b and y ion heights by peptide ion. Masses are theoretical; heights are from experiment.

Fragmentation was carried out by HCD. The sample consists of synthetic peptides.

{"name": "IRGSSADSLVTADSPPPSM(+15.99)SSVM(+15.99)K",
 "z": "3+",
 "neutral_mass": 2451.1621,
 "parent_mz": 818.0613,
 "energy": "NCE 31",
 "x": [147.113, 294.148, 387.691, 444.233, 449.704, 493.767, 498.230, 544.291, 546.757, 567.281, 590.273, 680.839, 687.342, 729.365, 774.374, 801.348, 887.458, 898.401, 986.527, 995.454, 1087.574, 1092.506, 1158.611, 1179.538, 1273.638, 1294.565, 1360.670, 1365.603, 1466.650],
 "RelativeIntensity": [8, 7, 6, 14, 8, 6, 30, 17, 100, 6, 3, 5, 20, 5, 33, 4, 57, 17, 41, 53, 11, 48, 5, 10, 25, 10, 42, 4, 5],
 "annotation": ["y1", "y2", "b8 2+", "b9 2+", "y8 2+", "b10 2+", "y9 2+", "b11 2+", "y10 2+", "y5", "y11 2+", "b14 2+", "b7", "b15 2+", "b8", "y7", "b9", "y8", "b10", "y9", "b11", "y10", "b12", "y11", "b13", "y12", "b14", "y13", "y14"]}

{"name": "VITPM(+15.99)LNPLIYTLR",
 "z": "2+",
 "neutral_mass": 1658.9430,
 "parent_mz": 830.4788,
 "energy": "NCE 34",
 "x": [175.119, 213.160, 288.203, 314.207, 389.251, 438.271, 552.314, 665.398, 673.879, 724.403, 875.535, 989.578, 1102.662, 1249.697, 1346.750, 1447.798],
 "RelativeIntensity": [32, 44, 4, 10, 6, 10, 26, 9, 37, 5, 100, 38, 36, 8, 15, 6],
 "annotation": ["y1", "b2", "y2", "b3", "y3", "y7 2+", "y4", "y5", "y11 2+", "y12 2+", "y7", "y8", "y9", "y10", "y11", "y12"]}

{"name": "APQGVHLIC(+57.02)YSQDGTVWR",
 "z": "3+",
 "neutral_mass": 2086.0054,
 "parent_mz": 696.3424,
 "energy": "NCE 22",
 "x": [169.097, 175.119, 297.156, 352.198, 354.177, 361.198, 367.185, 408.740, 431.214, 453.246, 460.267, 474.730, 488.755, 561.314, 570.287, 590.305, 613.803, 618.336, 636.277, 677.832, 692.819, 703.389, 733.363, 735.346, 749.361, 763.856, 814.380, 816.473, 817.891, 861.421, 863.914, 867.425, 895.936, 948.453, 956.954, 959.965, 976.503, 1008.491, 1111.517, 1139.567, 1226.599, 1271.547, 1384.631],
 "RelativeIntensity": [12, 12, 6, 10, 1, 30, 1, 23, 22, 15, 17, 19, 48, 12, 41, 9, 46, 74, 32, 43, 9, 19, 100, 66, 5, 11, 10, 32, 11, 56, 8, 3, 23, 49, 4, 20, 20, 5, 23, 16, 9, 15, 3],
 "annotation": ["b2", "y1", "b3", "b7 2+", "b4", "y2", "y6 2+", "b8 2+", "y7 2+", "b5", "y3", "y8 2+", "b9 2+", "y4", "b10 2+", "b6", "b11 2+", "y5", "y10 2+", "b12 2+", "y11 2+", "b7", "y6", "b13 2+", "y12 2+", "b14 2+", "b15 2+", "b8", "y13 2+", "y7", "b16 2+", "y14 2+", "y15 2+", "y8", "b17 2+", "y16 2+", "b9", "y17 2+", "y9", "b10", "b11", "y10", "y11"]}

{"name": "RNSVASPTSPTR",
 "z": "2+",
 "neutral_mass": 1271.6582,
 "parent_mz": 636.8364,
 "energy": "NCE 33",
 "x": [175.119, 373.219, 528.289, 615.321, 658.352, 745.384, 813.421, 816.421, 900.453, 915.489, 1002.521, 1098.554, 1116.564],
 "RelativeIntensity": [91, 19, 9, 100, 23, 18, 18, 22, 62, 10, 69, 21, 57],
 "annotation": ["y1", "y3", "b5", "b6", "y6", "y7", "b8", "y8", "b9", "y9", "y10", "b11", "y11"]}

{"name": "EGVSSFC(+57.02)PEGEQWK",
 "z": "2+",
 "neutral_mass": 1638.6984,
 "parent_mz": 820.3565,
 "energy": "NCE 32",
 "x": [147.113, 187.071, 286.140, 333.192, 373.172, 437.209, 460.204, 461.251, 517.224, 590.293, 607.272, 647.315, 767.303, 776.357, 873.410, 1033.441, 1180.509, 1267.541, 1354.573],
 "RelativeIntensity": [8, 32, 10, 11, 3, 3, 2, 9, 6, 3, 2, 25, 1, 6, 100, 39, 20, 19, 23],
 "annotation": ["y1", "b2", "b3", "y2", "b4", "y7 2+", "b5", "y3", "y8 2+", "y4", "b6", "y5", "b7", "y6", "y7", "y8", "y9", "y10", "y11"]}

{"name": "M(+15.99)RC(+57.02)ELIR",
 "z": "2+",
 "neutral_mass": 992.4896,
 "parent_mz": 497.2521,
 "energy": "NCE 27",
 "x": [175.119, 288.203, 401.287, 593.217, 690.360, 706.301, 819.385],
 "RelativeIntensity": [100, 5, 8, 10, 24, 26, 45],
 "annotation": ["y1", "y2", "y3", "b4", "y5", "b5", "b6"]}

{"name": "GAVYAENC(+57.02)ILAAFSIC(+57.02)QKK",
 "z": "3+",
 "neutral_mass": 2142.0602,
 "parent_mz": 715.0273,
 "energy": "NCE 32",
 "x": [129.066, 147.113, 228.134, 275.208, 391.198, 403.266, 455.744, 526.781, 563.297, 583.324, 639.866, 676.381, 719.881, 763.413, 776.902, 841.424, 876.942, 910.482, 958.474, 981.519, 1008.008, 1052.556, 1165.640, 1278.724, 1438.755],
 "RelativeIntensity": [19, 21, 100, 12, 7, 5, 5, 7, 36, 14, 5, 14, 15, 58, 46, 74, 90, 60, 96, 73, 5, 99, 84, 17, 4],
 "annotation": ["b2", "y1", "b3", "y2", "b4", "y3", "y7 2+", "y9 2+", "y4", "y10 2+", "y11 2+", "y5", "y12 2+", "y6", "y13 2+", "y14 2+", "y15 2+", "y7", "y16 2+", "y8", "y17 2+", "y9", "y10", "y11", "y12"]}